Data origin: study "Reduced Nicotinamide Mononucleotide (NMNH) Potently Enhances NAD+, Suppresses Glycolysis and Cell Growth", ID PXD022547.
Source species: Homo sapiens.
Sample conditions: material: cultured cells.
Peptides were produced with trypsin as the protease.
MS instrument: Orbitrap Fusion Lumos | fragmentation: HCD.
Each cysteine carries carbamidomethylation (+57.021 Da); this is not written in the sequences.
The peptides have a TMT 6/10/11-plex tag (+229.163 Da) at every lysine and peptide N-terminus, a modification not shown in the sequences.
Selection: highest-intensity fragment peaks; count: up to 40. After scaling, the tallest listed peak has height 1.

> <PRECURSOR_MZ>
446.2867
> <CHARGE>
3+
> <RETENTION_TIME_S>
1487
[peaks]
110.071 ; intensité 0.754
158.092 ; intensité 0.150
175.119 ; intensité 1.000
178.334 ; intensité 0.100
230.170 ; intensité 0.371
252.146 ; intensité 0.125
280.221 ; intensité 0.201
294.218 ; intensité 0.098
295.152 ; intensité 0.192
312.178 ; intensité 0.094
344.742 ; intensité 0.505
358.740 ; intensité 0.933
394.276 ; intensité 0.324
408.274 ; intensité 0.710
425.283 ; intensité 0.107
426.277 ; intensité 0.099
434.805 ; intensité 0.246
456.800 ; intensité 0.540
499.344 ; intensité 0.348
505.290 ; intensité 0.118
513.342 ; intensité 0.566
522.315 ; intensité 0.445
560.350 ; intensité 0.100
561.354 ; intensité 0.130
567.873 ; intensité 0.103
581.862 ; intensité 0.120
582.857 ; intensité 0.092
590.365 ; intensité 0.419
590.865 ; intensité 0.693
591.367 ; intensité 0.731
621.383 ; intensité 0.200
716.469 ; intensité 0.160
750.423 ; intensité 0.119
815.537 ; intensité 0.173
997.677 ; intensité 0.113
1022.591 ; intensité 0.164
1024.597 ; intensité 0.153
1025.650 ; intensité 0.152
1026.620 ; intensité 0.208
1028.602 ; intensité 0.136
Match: KEVPIHR [near certain, 99%]
Theoretical neutral mass: 1335.8392 Da | Explained intensity: 55% | Backbone bonds with an ion: 6 of 6 | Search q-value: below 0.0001 | Protein match: Staphylococcal nuclease domain-containing protein 1 (SND1, Q7KZF4) | Residues: 497-503 | Protein's organism: Homo sapiens | Observed mass: 1335.838 Da | Order not shown by the fragments: none
Peak identities: 175.12 y1+ | 312.18 y2+ | 522.32 y4+ | 621.38 y5+ | 750.42 y6+ | 294.22 b1++ | 716.47 b2+ | 358.74 b2++ | 815.54 b3+ | 408.27 b3++ | 456.80 b4++ | 513.34 b5++ | 158.09 y1-NH3+ | 295.15 y2-NH3+ | 505.29 y4-NH3+ | 110.07 imm. H | 230.17 tag ion